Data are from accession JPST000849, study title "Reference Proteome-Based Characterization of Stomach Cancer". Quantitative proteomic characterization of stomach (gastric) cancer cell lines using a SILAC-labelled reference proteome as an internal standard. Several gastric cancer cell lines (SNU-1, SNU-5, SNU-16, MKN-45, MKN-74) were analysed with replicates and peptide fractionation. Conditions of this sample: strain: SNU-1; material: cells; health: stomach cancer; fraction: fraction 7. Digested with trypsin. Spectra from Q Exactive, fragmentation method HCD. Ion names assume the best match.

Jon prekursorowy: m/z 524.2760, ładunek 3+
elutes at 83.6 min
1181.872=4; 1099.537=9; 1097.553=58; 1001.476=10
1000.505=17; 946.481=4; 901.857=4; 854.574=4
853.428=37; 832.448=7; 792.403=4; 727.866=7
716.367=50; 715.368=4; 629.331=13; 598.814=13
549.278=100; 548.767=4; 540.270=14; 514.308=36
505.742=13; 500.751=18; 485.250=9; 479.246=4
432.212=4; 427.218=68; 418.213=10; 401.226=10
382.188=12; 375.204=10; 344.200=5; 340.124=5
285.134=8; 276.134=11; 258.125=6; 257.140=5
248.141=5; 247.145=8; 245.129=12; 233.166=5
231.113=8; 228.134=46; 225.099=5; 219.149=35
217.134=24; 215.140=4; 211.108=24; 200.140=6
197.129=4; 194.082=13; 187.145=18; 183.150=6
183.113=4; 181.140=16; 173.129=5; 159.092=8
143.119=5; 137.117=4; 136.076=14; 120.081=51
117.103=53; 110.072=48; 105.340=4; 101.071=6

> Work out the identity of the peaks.
101.071 immonium Q
110.072 immonium H
120.081 immonium F
136.076 immonium Y
181.140 y1
197.129 internal VP
200.140 a2
211.108 b2-NH3
217.134 internal PF-CO
219.149 internal FV-CO
225.099 internal HS
228.134 b2
245.129 internal PF
247.145 internal FV
248.141 internal QF-CO
257.140 internal FH-CO
276.134 internal QF
285.134 internal FH
340.124 internal HSD
344.200 y2
375.204 b3
382.188 internal PFH
401.226 y3
418.213 y7-H2O^2
427.218 y7^2
500.751 y8^2
514.308 y4
540.270 y9-H2O^2
549.278 y9^2
598.814 y10^2
629.331 y5
716.367 y6
727.866 y12-NH3^2
853.428 y7
1000.505 y8
1097.553 y9

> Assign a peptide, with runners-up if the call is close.
#1 VQFVPFHSDLGYR(+6), 0.99

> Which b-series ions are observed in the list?
b2 and b3.

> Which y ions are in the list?
y1, y2, y3, y4, y5, y6, y7, y8, y9 and y10.

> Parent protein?
Lysophosphatidylserine lipase ABHD12 (ABHD12, Q8N2K0), residues 359 to 371.

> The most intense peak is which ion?
The peak at m/z 549.278 belongs to y9^2, i.e. the last 9 residues (PFHSDLGYR), charge 2+.